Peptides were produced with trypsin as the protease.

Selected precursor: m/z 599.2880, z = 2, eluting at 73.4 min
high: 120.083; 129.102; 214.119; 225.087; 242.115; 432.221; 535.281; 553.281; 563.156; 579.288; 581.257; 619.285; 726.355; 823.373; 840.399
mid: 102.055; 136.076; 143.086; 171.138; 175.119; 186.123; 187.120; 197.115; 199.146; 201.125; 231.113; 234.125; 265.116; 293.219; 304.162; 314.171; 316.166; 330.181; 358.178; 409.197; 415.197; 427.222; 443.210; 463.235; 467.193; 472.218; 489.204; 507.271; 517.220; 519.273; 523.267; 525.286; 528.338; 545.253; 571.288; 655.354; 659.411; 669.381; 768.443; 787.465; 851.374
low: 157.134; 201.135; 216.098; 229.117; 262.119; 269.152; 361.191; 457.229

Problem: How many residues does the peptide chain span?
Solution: 9 residues in total.

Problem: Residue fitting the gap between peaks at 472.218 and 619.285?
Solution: Subtraction gives 147.067, which matches the residue mass of phenylalanine (F) (147.068).

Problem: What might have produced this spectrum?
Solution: (-17.03)-QFVNFFQER
How sure: 0.99

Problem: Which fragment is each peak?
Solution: 102.055 [imm. E]; 120.083 [imm. F]; 175.119 [y1]; 231.113 [a2]; 304.162 [y2]; 330.181 [a3]; 358.178 [b3]; 415.197 [y3-NH3]; 432.221 [y3]; 472.218 [b4]; 579.288 [y4]; 619.285 [b5]; 726.355 [y5]; 823.373 [y6-NH3]; 840.399 [y6]

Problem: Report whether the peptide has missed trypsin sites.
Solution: The peptide contains none.

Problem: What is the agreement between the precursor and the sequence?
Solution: Theory gives m/z 599.2880; the error is then 0.0 ppm.